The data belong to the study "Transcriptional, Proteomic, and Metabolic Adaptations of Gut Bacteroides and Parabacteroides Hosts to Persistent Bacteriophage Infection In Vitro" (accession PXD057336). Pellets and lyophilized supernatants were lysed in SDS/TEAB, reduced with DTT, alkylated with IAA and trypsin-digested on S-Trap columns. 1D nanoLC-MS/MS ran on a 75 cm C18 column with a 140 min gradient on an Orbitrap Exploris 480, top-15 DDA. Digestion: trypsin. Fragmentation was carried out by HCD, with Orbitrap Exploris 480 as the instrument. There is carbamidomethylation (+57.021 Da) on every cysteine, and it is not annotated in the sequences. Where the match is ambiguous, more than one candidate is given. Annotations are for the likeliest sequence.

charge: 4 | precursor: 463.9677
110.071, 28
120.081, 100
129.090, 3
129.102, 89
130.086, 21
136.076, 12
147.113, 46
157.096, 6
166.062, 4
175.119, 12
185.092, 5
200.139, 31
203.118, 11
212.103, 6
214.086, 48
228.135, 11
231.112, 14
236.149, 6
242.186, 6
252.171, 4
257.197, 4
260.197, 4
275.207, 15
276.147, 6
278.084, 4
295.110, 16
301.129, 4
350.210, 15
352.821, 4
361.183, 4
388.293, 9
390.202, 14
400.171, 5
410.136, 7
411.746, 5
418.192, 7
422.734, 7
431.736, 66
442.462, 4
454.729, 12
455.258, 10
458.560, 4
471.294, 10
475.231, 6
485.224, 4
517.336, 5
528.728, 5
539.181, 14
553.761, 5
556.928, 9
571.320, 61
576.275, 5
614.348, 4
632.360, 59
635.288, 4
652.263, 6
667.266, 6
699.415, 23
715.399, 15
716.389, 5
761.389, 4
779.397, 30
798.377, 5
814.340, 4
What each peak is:
m/z 147.113: y1
m/z 260.197: y2
m/z 471.294: y4
m/z 236.149: y4++
m/z 485.224: y8++
m/z 553.761: y9++
m/z 635.288: y10++
m/z 556.928: y13+++
m/z 185.092: b2
m/z 129.102: y1-H2O
m/z 130.086: y1-NH3
m/z 242.186: y2-H2O
m/z 157.096: a2
m/z 110.071: imm. H
m/z 136.076: imm. Y
Best hit: SPHYVYHCSHNPNLK [firm, 99%]
Modified residues: only the fixed ones
Formula: C82H117N25O23S
Monoisotopic mass: 1851.8475 Da
Share of listed intensity explained: 26%
Cleavages seen: 7 of 14
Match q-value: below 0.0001
Stretches of unproven order: S1-P2, H3-V5, C8-N11, P12-N13
Probable second peptide in the scan: FM(ox)DEIKK, charge 2, m/z 463.74; its peaks: y2 275.207, b2 295.110, y3 388.293, b3 410.136, y4 517.336, b4 539.181, y5 632.360, b5 652.263, y6 779.397